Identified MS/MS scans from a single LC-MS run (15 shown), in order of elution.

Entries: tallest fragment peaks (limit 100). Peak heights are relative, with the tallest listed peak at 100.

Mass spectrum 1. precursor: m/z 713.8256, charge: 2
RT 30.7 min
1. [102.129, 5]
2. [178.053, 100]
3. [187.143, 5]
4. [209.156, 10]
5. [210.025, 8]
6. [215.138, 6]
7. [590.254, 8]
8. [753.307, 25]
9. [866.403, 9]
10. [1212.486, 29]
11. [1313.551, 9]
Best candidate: ITGSSDLYQDDGR (prob. 0.90)
Calculated monoisotopic mass: 1425.6372 Da
Peak identities:
* 187.143 = a2
* 215.138 = b2
* 590.254 = y5
* 753.307 = y6
* 866.403 = y7
* 1313.551 = y12

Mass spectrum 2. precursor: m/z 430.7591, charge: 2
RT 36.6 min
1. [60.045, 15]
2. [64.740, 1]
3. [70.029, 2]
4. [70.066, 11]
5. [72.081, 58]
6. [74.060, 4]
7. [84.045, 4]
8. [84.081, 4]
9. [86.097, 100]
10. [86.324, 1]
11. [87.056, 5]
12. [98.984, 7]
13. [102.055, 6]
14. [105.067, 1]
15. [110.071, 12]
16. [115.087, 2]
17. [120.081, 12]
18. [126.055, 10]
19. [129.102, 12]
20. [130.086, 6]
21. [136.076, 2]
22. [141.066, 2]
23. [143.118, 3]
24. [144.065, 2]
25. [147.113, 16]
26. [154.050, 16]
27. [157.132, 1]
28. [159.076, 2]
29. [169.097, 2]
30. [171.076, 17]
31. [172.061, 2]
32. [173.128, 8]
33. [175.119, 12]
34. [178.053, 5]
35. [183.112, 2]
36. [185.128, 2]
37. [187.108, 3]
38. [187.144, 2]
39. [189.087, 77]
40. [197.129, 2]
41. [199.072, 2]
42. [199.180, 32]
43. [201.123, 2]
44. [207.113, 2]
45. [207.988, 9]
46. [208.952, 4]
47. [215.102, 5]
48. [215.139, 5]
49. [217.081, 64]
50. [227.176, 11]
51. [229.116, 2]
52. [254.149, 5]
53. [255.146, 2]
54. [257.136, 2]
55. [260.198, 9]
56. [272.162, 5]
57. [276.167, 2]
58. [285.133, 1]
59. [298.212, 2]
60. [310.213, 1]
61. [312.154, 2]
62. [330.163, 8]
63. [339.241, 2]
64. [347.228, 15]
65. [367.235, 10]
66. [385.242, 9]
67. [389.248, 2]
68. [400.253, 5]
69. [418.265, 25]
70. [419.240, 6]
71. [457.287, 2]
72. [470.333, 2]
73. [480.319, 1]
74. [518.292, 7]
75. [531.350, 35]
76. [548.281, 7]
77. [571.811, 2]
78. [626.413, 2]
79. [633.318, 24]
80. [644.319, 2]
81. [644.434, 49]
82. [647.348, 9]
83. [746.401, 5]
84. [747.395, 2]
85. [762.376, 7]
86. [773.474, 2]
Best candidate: SELLASIK (prob. 0.99)
Calculated monoisotopic mass: 859.5015 Da
Peak identities:
* 60.045 = a1
* 84.045 = imm(E-18)
* 84.081 = imm(K-17)
* 86.097 = imm(L/I)
* 102.055 = imm(E)
* 129.102 = y1-18
* 130.086 = y1-17
* 141.066 = internal AS-18
* 147.113 = y1
* 157.132 = internal LA-28
* 159.076 = internal AS
* 185.128 = internal LA
* 189.087 = a2
* 199.072 = b2-18
* 201.123 = y4-17^2+
* 217.081 = b2
* 254.149 = internal LAS-18
* 260.198 = y2
* 272.162 = internal LAS
* 298.212 = internal LLA
* 312.154 = b3-18
* 330.163 = b3
* 347.228 = y3
* 385.242 = internal LLAS
* 400.253 = y4-18
* 418.265 = y4
* 531.350 = y5
* 644.434 = y6
* 773.474 = y7
Looks chimeric with: LLDELTR (2+, m/z 430.25): y1 175.119, b2 227.176, y2 276.167, y3 389.248, y4 518.292, y5 633.318, y6 746.401

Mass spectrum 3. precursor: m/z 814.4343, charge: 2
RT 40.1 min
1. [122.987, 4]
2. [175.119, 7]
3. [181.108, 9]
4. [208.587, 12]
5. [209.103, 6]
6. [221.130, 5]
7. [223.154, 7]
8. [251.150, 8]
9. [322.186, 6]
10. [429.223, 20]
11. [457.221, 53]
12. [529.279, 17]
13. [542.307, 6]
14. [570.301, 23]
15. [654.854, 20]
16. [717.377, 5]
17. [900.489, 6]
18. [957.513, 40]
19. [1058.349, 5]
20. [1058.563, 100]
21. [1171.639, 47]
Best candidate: TFAHITGGGLEANLAR (prob. 0.90)
Calculated monoisotopic mass: 1626.8478 Da
Peak identities:
* 175.119 = y1
* 181.108 = internal AH-28
* 209.103 = internal AH
* 221.130 = a2
* 223.154 = internal HI-28
* 251.150 = internal HI
* 322.186 = internal AHI
* 429.223 = a4
* 457.221 = b4
* 542.307 = a5
* 570.301 = b5
* 654.854 = y13^2+
* 900.489 = y9
* 957.513 = y10
* 1058.563 = y11
* 1171.639 = y12

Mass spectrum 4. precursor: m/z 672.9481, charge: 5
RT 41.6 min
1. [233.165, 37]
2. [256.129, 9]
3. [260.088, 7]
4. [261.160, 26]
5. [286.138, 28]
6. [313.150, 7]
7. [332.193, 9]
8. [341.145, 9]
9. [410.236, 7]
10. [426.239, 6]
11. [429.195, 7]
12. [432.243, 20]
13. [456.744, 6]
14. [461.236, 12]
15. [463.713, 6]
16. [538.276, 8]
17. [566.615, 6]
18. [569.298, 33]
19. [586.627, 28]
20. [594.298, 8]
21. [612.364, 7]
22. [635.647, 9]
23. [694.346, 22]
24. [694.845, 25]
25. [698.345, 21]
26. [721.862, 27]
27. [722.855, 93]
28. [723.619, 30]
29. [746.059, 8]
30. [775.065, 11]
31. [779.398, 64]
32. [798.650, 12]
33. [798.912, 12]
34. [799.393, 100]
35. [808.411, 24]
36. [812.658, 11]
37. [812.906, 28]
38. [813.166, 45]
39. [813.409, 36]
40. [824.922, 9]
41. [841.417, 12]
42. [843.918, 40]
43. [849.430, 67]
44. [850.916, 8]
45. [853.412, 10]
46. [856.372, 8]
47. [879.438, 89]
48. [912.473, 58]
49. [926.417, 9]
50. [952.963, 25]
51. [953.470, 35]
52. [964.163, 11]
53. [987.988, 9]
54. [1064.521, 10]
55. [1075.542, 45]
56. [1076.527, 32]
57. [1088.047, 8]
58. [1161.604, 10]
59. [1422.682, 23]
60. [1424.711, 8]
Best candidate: LGDSVTTDHISPAGAIKPGTPAAQYLTEHGVEK (prob. 0.90)
Calculated monoisotopic mass: 3359.6997 Da
Peak identities:
* 256.129 = internal SPA
* 260.088 = internal GDS
* 286.138 = b3
* 313.150 = internal SPAG
* 410.236 = internal PAGAI
* 432.243 = y4
* 456.744 = y8^2+
* 463.713 = b9^2+
* 538.276 = y9^2+
* 566.615 = y16^3+
* 569.298 = y5
* 698.345 = y6
* 721.862 = y13^2+
* 799.393 = y7
* 849.430 = y16^2+
* 912.473 = y8
* 926.417 = b9
* 1075.542 = y9
* 1161.604 = y23^2+
* 1422.682 = b15
* 1424.711 = y13-18

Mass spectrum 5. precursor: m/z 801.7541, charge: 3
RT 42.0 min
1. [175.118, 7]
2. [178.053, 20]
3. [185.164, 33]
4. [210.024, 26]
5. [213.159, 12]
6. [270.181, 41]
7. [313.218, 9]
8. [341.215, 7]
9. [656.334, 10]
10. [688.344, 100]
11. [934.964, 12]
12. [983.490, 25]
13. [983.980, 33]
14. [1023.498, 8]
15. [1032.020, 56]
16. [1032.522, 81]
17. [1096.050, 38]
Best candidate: LVGAPPGYVGYDQGGQLTEAVRR (prob. 0.90)
Calculated monoisotopic mass: 2402.2343 Da
Peak identities:
* 175.118 = y1
* 185.164 = a2
* 213.159 = b2
* 270.181 = b3
* 341.215 = b4
* 656.334 = y12-18^2+
* 934.964 = y17^2+
* 983.490 = y18^2+
* 1023.498 = y19-17^2+
* 1032.020 = y19^2+
* 1032.522 = y19^2+ 13C
* 1096.050 = y21^2+

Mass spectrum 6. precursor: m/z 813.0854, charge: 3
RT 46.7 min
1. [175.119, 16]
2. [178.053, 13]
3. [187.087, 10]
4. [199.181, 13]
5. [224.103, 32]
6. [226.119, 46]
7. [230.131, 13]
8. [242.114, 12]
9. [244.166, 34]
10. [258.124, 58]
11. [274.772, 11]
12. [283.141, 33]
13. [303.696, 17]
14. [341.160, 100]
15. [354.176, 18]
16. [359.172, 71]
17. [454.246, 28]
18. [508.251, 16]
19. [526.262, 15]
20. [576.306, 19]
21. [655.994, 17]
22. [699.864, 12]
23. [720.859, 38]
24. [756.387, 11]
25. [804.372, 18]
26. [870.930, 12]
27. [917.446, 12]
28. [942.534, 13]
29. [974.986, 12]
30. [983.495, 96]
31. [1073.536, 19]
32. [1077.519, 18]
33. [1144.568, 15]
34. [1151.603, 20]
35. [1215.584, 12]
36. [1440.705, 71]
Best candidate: AWTIPQGATAPQAAGVIHTDFER (prob. 0.90)
Calculated monoisotopic mass: 2436.2186 Da
Peak identities:
* 175.119 = y1
* 226.119 = y3^2+
* 230.131 = a2
* 258.124 = b2
* 283.141 = internal PQG
* 341.160 = b3-18
* 354.176 = internal PQGA
* 359.172 = b3
* 454.246 = b4-18
* 526.262 = internal PQGATA
* 720.859 = y13^2+
* 756.387 = y14^2+
* 804.372 = y6
* 870.930 = y17^2+
* 917.446 = y7
* 974.986 = y19-17^2+
* 983.495 = y19^2+
* 1073.536 = y9
* 1077.519 = b11-17
* 1144.568 = y10
* 1440.705 = y13

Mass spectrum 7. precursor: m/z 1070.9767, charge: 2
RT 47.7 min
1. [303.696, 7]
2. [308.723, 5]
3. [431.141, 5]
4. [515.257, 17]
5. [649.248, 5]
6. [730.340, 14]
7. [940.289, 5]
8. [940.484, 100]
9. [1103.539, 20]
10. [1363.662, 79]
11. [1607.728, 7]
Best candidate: FAGEEDEPYYPINTPENR (prob. 0.90)
Calculated monoisotopic mass: 2139.9385 Da
Peak identities:
* 431.141 = internal GEED
* 515.257 = y4
* 649.248 = b6
* 730.340 = y6
* 940.484 = y8
* 1103.539 = y9
* 1363.662 = y11
* 1607.728 = y13

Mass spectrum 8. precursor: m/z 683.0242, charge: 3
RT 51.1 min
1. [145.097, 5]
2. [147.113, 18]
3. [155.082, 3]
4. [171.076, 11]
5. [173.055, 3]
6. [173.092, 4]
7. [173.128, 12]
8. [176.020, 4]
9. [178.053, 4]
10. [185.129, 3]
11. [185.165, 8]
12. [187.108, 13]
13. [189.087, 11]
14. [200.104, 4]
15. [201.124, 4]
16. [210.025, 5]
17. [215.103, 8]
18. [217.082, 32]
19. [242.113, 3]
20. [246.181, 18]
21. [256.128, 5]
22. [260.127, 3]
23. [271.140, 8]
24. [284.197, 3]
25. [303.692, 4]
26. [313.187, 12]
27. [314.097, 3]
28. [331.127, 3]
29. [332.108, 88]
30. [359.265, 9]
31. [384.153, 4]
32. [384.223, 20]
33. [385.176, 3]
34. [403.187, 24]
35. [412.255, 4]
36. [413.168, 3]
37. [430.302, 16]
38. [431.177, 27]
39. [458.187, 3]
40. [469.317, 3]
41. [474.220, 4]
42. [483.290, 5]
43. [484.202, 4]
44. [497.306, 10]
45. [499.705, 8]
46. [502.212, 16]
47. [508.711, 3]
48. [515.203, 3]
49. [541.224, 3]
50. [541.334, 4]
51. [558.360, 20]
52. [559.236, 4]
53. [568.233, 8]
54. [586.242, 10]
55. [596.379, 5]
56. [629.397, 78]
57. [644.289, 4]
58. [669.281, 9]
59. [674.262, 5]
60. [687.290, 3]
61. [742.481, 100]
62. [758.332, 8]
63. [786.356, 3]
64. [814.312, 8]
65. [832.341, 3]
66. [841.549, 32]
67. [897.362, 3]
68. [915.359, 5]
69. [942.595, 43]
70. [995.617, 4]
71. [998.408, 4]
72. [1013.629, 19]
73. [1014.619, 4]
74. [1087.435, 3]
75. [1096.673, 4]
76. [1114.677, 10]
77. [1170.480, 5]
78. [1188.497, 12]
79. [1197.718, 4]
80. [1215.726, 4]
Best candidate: TDDVAGDGTTTATVLAQALVK (prob. 0.99)
Calculated monoisotopic mass: 2046.0481 Da
Peak identities:
* 145.097 = internal TA-28
* 147.113 = y1
* 155.082 = internal TA-18
* 173.055 = internal GD
* 173.092 = internal TA
* 173.128 = internal TV-28
* 185.129 = internal LA
* 187.108 = internal DV-28
* 189.087 = a2
* 200.104 = internal AQ
* 201.124 = internal TV
* 215.103 = internal DV
* 217.082 = b2
* 246.181 = y2
* 271.140 = internal AQA
* 284.197 = internal VLA
* 313.187 = internal LAQ
* 314.097 = b3-18
* 331.127 = internal GDGT
* 332.108 = b3
* 359.265 = y3
* 384.223 = internal LAQA
* 412.255 = internal VLAQ
* 413.168 = b4-18
* 430.302 = y4
* 431.177 = b4
* 474.220 = a5
* 484.202 = b5-18
* 502.212 = b5
* 541.224 = b6-18
* 541.334 = y5-17
* 558.360 = y5
* 559.236 = b6
* 629.397 = y6
* 674.262 = b7
* 742.481 = y7
* 814.312 = b9-18
* 841.549 = y8
* 942.595 = y9
* 995.617 = y10-18
* 1013.629 = y10
* 1096.673 = y11-18
* 1114.677 = y11
* 1188.497 = b13-18
* 1197.718 = y12-18
* 1215.726 = y12

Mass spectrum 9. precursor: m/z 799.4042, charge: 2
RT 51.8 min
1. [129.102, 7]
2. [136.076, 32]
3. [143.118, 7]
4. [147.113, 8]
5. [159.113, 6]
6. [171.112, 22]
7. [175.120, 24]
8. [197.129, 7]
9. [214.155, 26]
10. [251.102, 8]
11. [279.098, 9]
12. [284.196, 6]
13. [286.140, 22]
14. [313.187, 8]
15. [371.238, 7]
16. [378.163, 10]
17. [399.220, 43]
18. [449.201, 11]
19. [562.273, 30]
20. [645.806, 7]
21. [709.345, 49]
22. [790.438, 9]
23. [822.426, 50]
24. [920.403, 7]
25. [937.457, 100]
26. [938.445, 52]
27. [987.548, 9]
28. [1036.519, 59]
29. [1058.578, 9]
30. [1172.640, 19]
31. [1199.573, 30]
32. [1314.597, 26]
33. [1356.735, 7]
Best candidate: LGLDYVDIFYSHR (prob. 0.99)
Calculated monoisotopic mass: 1596.7936 Da
Peak identities:
* 136.076 = imm(Y)
* 143.118 = a2
* 171.112 = b2
* 175.120 = y1
* 251.102 = internal YS
* 279.098 = internal DY
* 284.196 = b3
* 286.140 = internal GLD
* 378.163 = internal DYV
* 399.220 = b4
* 449.201 = internal GLDY
* 562.273 = y4
* 709.345 = y5
* 822.426 = y6
* 937.457 = y7
* 1036.519 = b9
* 1199.573 = y9
* 1314.597 = y10

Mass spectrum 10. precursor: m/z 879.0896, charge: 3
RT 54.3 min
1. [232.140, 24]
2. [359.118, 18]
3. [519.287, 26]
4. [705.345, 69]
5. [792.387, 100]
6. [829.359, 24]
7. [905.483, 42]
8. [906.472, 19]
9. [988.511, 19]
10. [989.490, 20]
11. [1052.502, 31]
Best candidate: AEASDVANAVLDGADALM[+15.9949]LSGETSVGR (prob. 0.90)
Calculated monoisotopic mass: 2634.2443 Da
Peak identities:
* 232.140 = y2
* 359.118 = internal DGAD
* 519.287 = y5
* 705.345 = y7
* 792.387 = y8
* 829.359 = b9
* 905.483 = y9
* 1052.502 = y10

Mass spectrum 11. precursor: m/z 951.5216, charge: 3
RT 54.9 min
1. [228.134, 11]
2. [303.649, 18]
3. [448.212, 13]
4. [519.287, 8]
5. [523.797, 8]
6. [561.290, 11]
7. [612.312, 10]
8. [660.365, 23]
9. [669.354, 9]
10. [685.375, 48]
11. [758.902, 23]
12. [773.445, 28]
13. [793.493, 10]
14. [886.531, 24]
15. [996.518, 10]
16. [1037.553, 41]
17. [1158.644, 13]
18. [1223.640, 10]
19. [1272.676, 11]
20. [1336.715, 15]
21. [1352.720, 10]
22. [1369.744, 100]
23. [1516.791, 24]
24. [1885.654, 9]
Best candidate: INIKPQVDEWIFPNGNTIIVLSEGR (prob. 0.90)
Calculated monoisotopic mass: 2851.5232 Da
Peak identities:
* 228.134 = b2
* 448.212 = y4
* 519.287 = b9^2+
* 561.290 = y5
* 612.312 = b10^2+
* 660.365 = y6
* 685.375 = y13^2+
* 758.902 = y14^2+
* 773.445 = y7
* 793.493 = b7
* 886.531 = y8
* 1037.553 = b9
* 1158.644 = y11
* 1223.640 = b10
* 1272.676 = y12
* 1336.715 = b11
* 1352.720 = y13-17
* 1369.744 = y13
* 1516.791 = y14

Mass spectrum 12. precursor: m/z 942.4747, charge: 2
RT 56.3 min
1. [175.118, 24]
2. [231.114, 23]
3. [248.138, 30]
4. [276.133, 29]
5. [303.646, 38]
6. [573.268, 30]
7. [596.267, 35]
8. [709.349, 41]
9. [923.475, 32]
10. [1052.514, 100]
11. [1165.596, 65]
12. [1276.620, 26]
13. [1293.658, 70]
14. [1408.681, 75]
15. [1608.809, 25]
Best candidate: QFSIDQLETILEYER (prob. 0.99)
Calculated monoisotopic mass: 1882.9313 Da
Peak identities:
* 175.118 = y1
* 248.138 = a2
* 276.133 = b2
* 573.268 = b5-18
* 596.267 = y4
* 709.349 = y5
* 923.475 = y7
* 1052.514 = y8
* 1165.596 = y9
* 1276.620 = y10-17
* 1293.658 = y10
* 1408.681 = y11
* 1608.809 = y13

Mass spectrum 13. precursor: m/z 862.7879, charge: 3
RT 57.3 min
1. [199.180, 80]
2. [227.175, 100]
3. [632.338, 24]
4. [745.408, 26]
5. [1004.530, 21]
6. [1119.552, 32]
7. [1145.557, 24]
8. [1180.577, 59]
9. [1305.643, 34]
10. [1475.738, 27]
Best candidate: LLATVEEFAHGISVDTSALESLAGR (prob. 0.90)
Calculated monoisotopic mass: 2585.3337 Da
Peak identities:
* 199.180 = a2
* 227.175 = b2
* 632.338 = y6
* 745.408 = y7
* 1004.530 = y10
* 1119.552 = y11
* 1180.577 = y23^2+
* 1305.643 = y13
* 1475.738 = y15

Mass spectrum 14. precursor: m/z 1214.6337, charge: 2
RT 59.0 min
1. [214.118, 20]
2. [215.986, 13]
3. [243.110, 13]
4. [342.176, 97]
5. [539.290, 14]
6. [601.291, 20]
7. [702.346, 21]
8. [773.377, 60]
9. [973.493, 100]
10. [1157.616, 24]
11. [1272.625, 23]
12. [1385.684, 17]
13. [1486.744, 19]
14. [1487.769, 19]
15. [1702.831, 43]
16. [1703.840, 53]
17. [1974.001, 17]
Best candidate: VNQIGTLSETLDAISLATSFGYK (prob. 0.90)
Calculated monoisotopic mass: 2427.2533 Da
Peak identities:
* 214.118 = b2
* 243.110 = internal NQ
* 342.176 = b3
* 601.291 = y5
* 702.346 = y6
* 773.377 = y7
* 973.493 = y9
* 1157.616 = y11
* 1272.625 = y12
* 1702.831 = y16
* 1703.840 = y16 13C
* 1974.001 = y19

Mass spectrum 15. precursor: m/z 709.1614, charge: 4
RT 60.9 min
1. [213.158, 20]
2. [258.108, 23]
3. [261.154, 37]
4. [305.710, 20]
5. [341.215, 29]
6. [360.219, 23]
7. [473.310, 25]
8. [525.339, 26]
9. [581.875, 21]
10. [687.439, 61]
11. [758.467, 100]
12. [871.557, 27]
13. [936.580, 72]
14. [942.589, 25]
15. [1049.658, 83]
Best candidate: VIQSGKPLLIIAEDVEGEALATLIVNK (prob. 0.90)
Calculated monoisotopic mass: 2832.6212 Da
Peak identities:
* 213.158 = b2
* 258.108 = internal GEA
* 261.154 = y2
* 341.215 = b3
* 360.219 = y3
* 473.310 = y4
* 525.339 = b10^2+
* 581.875 = b11^2+
* 687.439 = y6
* 758.467 = y7
* 871.557 = y8
* 936.580 = b9
* 942.589 = y9
* 1049.658 = b10

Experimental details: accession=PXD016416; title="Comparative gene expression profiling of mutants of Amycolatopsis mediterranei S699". This one is from Amycolatopsis mediterranei S699. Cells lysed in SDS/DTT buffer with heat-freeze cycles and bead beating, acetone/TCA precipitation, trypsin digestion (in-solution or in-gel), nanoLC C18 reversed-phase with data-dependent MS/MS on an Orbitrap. Sample details: material: cells. enzyme=trypsin. What were the spectra measured on? Q Exactive.